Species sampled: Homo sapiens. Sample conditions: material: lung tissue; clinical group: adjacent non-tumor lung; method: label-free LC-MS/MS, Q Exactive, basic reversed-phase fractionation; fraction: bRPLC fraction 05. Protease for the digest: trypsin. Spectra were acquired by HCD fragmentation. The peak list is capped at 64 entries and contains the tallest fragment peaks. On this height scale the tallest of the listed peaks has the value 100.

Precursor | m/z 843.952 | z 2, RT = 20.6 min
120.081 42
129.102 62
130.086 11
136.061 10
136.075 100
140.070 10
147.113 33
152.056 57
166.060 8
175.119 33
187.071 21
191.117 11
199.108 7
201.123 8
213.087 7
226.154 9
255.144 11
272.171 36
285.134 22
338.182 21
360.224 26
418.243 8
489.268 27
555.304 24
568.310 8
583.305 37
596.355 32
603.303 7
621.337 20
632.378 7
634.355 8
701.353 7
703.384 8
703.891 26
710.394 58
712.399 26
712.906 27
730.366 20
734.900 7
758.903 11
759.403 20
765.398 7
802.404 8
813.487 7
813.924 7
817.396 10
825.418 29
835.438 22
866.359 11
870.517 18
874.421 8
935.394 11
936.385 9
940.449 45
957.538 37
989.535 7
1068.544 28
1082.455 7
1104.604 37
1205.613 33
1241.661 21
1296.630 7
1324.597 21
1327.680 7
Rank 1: FAGGLHFSGPKVEGGVK (prob. 99%)
Theoretical neutral mass: 1685.8889 Da
Peak assignments:
120.081	immonium F
129.102	y1-H2O
130.086	y1-NH3
147.113	y1
191.117	a2
360.224	y4
489.268	y5
555.304	a6
568.310	PKVEGG internal
583.305	b6
621.337	y12++
730.366	b7
734.900	y15++
813.487	y8
817.396	b8
835.438	precursor-NH3++
874.421	b9
957.538	y10
1104.604	y11
1241.661	y12
1327.680	b13